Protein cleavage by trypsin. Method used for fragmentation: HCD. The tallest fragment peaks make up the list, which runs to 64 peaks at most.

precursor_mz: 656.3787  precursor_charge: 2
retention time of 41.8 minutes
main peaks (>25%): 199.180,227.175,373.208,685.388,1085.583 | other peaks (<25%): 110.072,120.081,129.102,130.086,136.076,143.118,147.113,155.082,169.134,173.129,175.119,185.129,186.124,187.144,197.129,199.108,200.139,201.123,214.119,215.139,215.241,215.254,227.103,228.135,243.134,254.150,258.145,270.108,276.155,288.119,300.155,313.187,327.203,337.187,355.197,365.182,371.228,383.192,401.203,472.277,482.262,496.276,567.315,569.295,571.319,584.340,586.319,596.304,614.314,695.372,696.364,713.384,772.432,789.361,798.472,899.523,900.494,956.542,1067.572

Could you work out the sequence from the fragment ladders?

Precursor: m/z 656.3787; charge: 2+; neutral mass: 1310.743 Da.

Here is the y series, read from the C-terminus and starting from water plus a proton (19.018):
y1 147.113: +128.095 = K
y2 276.155: +129.042 = E
y3 373.208: +97.053 = P
y4 472.277: +99.069 = V
y5 586.319: +114.042 = N
y6 685.388: +99.069 = V
y7 798.472: +113.084 = L/I
y8 899.523: +101.051 = T
y9 956.542: +57.019 = G
y10 1085.583: +129.041 = E
From: last y ion; to: whole peptide (MH+); difference: 226.17 = maybe L/I + L/I

Reading, N- to C-terminus: <226.17>EGTLVNVPEK (unresolved stretches are given as masses). Mass does not tell L from I, so L stands for either.

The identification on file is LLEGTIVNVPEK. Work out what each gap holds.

226.17: LL, 226.168 by calculation
Total: 1310.745 Da calculated, 1310.743 Da from the precursor.

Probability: 0.99
Annotation: 129.10 is y1-H2O, 130.09 is y1-NH3, 147.11 is y1, 169.13 is int. VP-CO, 186.12 is int. VN-CO, 187.14 is int. TI-CO, 197.13 is int. VP, 199.11 is int. PE-CO, 199.18 is a2, 214.12 is int. VN, 215.14 is int. TI, 227.10 is int. PE, 227.18 is b2, 243.13 is int. LE, 258.15 is y2-H2O, 270.11 is int. EGT-H2O, 276.16 is y2, 288.12 is int. EGT, 300.16 is int. LEG, 313.19 is int. VNV, 327.20 is int. IVN, 355.20 is y3-H2O, 371.23 is int. GTIV, 373.21 is y3, 401.20 is int. LEGT, 472.28 is y4, 496.28 is b5-H2O, 569.30 is y5-NH3, 586.32 is y5, 685.39 is y6, 798.47 is y7, 899.52 is y8, 956.54 is y9, 1067.57 is y10-H2O, 1085.58 is y10